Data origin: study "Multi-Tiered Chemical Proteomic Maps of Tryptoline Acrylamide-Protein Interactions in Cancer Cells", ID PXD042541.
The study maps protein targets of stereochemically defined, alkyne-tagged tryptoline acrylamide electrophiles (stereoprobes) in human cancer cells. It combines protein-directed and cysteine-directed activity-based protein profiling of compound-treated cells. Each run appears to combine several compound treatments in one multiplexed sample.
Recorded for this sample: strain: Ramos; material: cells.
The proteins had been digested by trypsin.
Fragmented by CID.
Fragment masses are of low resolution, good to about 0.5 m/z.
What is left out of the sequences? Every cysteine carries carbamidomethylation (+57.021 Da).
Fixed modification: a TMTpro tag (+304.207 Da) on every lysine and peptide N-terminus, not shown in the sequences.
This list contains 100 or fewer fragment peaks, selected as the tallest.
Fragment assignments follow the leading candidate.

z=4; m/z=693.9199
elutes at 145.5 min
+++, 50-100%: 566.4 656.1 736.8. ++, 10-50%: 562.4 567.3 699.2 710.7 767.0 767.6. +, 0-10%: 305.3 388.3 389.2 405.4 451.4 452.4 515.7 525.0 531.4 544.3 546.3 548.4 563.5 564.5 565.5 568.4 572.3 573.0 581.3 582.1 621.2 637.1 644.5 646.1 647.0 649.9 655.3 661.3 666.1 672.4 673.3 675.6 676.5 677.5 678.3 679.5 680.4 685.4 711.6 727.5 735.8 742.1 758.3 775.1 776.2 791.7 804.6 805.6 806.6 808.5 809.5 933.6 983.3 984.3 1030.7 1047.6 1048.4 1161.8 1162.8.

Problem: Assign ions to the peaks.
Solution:
mz,ion
451.4,y1+ +K
566.4,y2+ +D
679.5,y3+ +I
808.5,y4+ +E
677.5,y6++ +LK
581.3,b8++
646.1,b9++ +E
767.0,b11++ +EL
983.3,b12++ +K
1047.6,b13++ +E
548.4,y2-H2O+
804.6,a5+
710.7,b10++ or y13+++
452.4,y1+ isotope
567.3,y2+ isotope
680.4,y3+ isotope
809.5,y4+ isotope

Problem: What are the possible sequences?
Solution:
1. LILSTDTLEELKEIDK (99%)